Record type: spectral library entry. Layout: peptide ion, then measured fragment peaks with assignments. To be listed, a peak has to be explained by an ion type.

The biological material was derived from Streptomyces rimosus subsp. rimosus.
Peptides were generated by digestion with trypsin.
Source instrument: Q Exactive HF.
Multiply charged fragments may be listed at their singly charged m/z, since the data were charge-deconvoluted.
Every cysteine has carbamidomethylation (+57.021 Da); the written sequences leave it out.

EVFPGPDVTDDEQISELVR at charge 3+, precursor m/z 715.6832
m/z 155.082 | int 4 | annotation internal-PG
m/z 175.119 | int 28 | annotation y1
m/z 201.124 | int 34 | annotation a2
m/z 211.108 | int 5 | annotation b2-H2O
m/z 213.087 | int 5 | annotation internal-PD
m/z 217.082 | int 9 | annotation internal-TD
m/z 229.119 | int 28 | annotation b2
m/z 245.077 | int 9 | annotation internal-DE
m/z 257.161 | int 3 | annotation y2-NH3
m/z 270.109 | int 4 | annotation internal-GPD
m/z 274.188 | int 11 | annotation y2
m/z 312.155 | int 6 | annotation internal-PDV
m/z 330.166 | int 7 | annotation internal-ISE
m/z 332.109 | int 7 | annotation internal-TDD
m/z 358.178 | int 4 | annotation b3-H2O
m/z 367.163 | int 24 | annotation internal-PGPD
m/z 376.188 | int 3 | annotation b3
m/z 387.272 | int 15 | annotation y3
m/z 466.231 | int 12 | annotation internal-PGPDV
m/z 516.317 | int 13 | annotation y4
m/z 567.281 | int 5 | annotation internal-PGPDVT
m/z 603.347 | int 100 | annotation y5
m/z 826.484 | int 5 | annotation y7-H2O
m/z 827.469 | int 9 | annotation y7-NH3
m/z 841.413 | int 8 | annotation b8
m/z 844.485 | int 27 | annotation y7
m/z 973.537 | int 9 | annotation y8
m/z 1088.564 | int 9 | annotation y9
m/z 1203.594 | int 11 | annotation y10
m/z 1304.630 | int 11 | annotation y11
Confidence in the match: 99%

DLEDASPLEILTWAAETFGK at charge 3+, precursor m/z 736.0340
m/z 159.092 | int 51 | annotation immonium W
m/z 183.150 | int 16 | annotation internal-PL-CO
m/z 185.092 | int 5 | annotation internal-SP
m/z 186.123 | int 5 | annotation y2-H2O
m/z 187.071 | int 6 | annotation internal-DA
m/z 197.129 | int 8 | annotation internal-LT-H2O
m/z 199.181 | int 8 | annotation internal-IL-CO
m/z 201.124 | int 100 | annotation a2
m/z 204.135 | int 21 | annotation y2
m/z 211.145 | int 16 | annotation internal-PL
m/z 215.140 | int 9 | annotation internal-LT
m/z 227.175 | int 5 | annotation internal-IL
m/z 229.119 | int 36 | annotation b2
m/z 243.135 | int 11 | annotation internal-LE
m/z 245.076 | int 5 | annotation internal-ED
m/z 260.139 | int 6 | annotation internal-TW-CO
m/z 288.136 | int 8 | annotation internal-TW
m/z 302.135 | int 5 | annotation internal-AET
m/z 340.187 | int 29 | annotation internal-PLE
m/z 351.204 | int 25 | annotation y3
m/z 358.164 | int 12 | annotation b3
m/z 427.222 | int 9 | annotation internal-SPLE
m/z 452.252 | int 21 | annotation y4
m/z 453.270 | int 23 | annotation internal-PLEI
m/z 473.190 | int 5 | annotation b4
m/z 544.225 | int 6 | annotation b5
m/z 581.298 | int 21 | annotation y5
m/z 631.254 | int 10 | annotation b6
m/z 652.330 | int 49 | annotation y6
m/z 723.370 | int 60 | annotation y7
m/z 909.449 | int 49 | annotation y8
m/z 970.437 | int 13 | annotation b9
m/z 1010.496 | int 55 | annotation y9
m/z 1083.531 | int 7 | annotation b10
m/z 1123.581 | int 23 | annotation y10
m/z 1236.667 | int 7 | annotation y11
Confidence in the match: 99%

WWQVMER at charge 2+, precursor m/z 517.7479
m/z 72.082 | int 56 | annotation immonium V
m/z 84.045 | int 9 | annotation immonium E-H2O
m/z 101.072 | int 19 | annotation immonium Q
m/z 102.055 | int 7 | annotation immonium E
m/z 104.053 | int 9 | annotation immonium M
m/z 112.087 | int 11 | annotation immonium R-NH3
m/z 158.093 | int 12 | annotation y1-NH3
m/z 159.092 | int 100 | annotation immonium W
m/z 175.120 | int 77 | annotation y1
m/z 304.163 | int 9 | annotation y2
m/z 345.171 | int 16 | annotation a2
m/z 373.167 | int 10 | annotation b2
m/z 418.175 | int 9 | annotation y3-NH3
m/z 435.205 | int 16 | annotation y3
m/z 534.271 | int 41 | annotation y4
m/z 644.320 | int 9 | annotation y5-H2O
m/z 645.308 | int 22 | annotation y5-NH3
m/z 662.331 | int 84 | annotation y5
m/z 848.411 | int 38 | annotation y6
Confidence in the match: 99%

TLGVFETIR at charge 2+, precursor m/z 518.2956
m/z 72.082 | int 33 | annotation immonium V
m/z 74.061 | int 10 | annotation a1
m/z 84.045 | int 8 | annotation immonium E-H2O
m/z 86.097 | int 76 | annotation immonium L/I
m/z 102.056 | int 5 | annotation immonium E
m/z 112.088 | int 5 | annotation immonium R-NH3
m/z 120.081 | int 33 | annotation immonium F
m/z 143.118 | int 8 | annotation internal-LG-CO
m/z 158.093 | int 5 | annotation y1-NH3
m/z 171.113 | int 4 | annotation internal-LG
m/z 175.120 | int 31 | annotation y1
m/z 187.145 | int 100 | annotation a2
m/z 197.129 | int 7 | annotation b2-H2O
m/z 215.140 | int 33 | annotation b2
m/z 272.160 | int 14 | annotation b3
m/z 288.203 | int 4 | annotation y2
m/z 304.164 | int 4 | annotation internal-GVF
m/z 389.252 | int 5 | annotation y3
m/z 665.364 | int 28 | annotation y5
m/z 764.433 | int 3 | annotation y6
m/z 821.452 | int 74 | annotation y7
Confidence in the match: 99%

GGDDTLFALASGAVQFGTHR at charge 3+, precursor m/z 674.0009
m/z 157.134 | int 9 | annotation internal-AL-CO
m/z 158.093 | int 4 | annotation y1-NH3
m/z 159.077 | int 3 | annotation internal-AS
m/z 173.056 | int 3 | annotation internal-GD
m/z 175.119 | int 13 | annotation y1
m/z 185.129 | int 12 | annotation internal-AL
m/z 187.144 | int 7 | annotation internal-TL-CO
m/z 191.118 | int 7 | annotation internal-FA-CO
m/z 215.139 | int 5 | annotation internal-TL
m/z 216.098 | int 7 | annotation internal-ASG
m/z 217.082 | int 6 | annotation internal-DT
m/z 219.113 | int 20 | annotation internal-FA
m/z 228.135 | int 3 | annotation internal-VQ
m/z 230.077 | int 18 | annotation b3
m/z 231.060 | int 6 | annotation internal-DD
m/z 233.165 | int 5 | annotation internal-LF-CO
m/z 256.166 | int 5 | annotation internal-ALA
m/z 261.160 | int 10 | annotation internal-LF
m/z 272.162 | int 3 | annotation internal-LAS
m/z 287.133 | int 7 | annotation internal-ASGA
m/z 288.083 | int 5 | annotation internal-GDD
m/z 312.178 | int 4 | annotation y2
m/z 314.098 | int 5 | annotation internal-DDT-H2O
m/z 332.109 | int 6 | annotation internal-DDT
m/z 332.197 | int 29 | annotation internal-LFA
m/z 345.104 | int 15 | annotation b4
m/z 362.208 | int 3 | annotation internal-TLF
m/z 403.236 | int 5 | annotation internal-FALA
m/z 413.224 | int 5 | annotation y3
m/z 428.142 | int 10 | annotation b5-H2O
m/z 446.152 | int 13 | annotation b5
m/z 470.248 | int 28 | annotation y4
m/z 486.755 | int 4 | annotation y9^2
m/z 531.242 | int 3 | annotation a6
m/z 541.226 | int 9 | annotation b6-H2O
m/z 559.235 | int 6 | annotation b6
m/z 617.317 | int 42 | annotation y5
m/z 728.351 | int 13 | annotation y6-NH3
m/z 745.375 | int 56 | annotation y6
m/z 844.443 | int 41 | annotation y7
m/z 915.480 | int 20 | annotation y8
m/z 955.472 | int 4 | annotation y9-NH3
m/z 972.502 | int 51 | annotation y9
m/z 1042.515 | int 6 | annotation y10-NH3
m/z 1059.535 | int 100 | annotation y10
m/z 1112.556 | int 11 | annotation y11-H2O
m/z 1130.572 | int 84 | annotation y11
m/z 1225.651 | int 3 | annotation y12-H2O
m/z 1243.656 | int 33 | annotation y12
m/z 1314.696 | int 23 | annotation y13
m/z 1461.766 | int 18 | annotation y14
Confidence in the match: 99%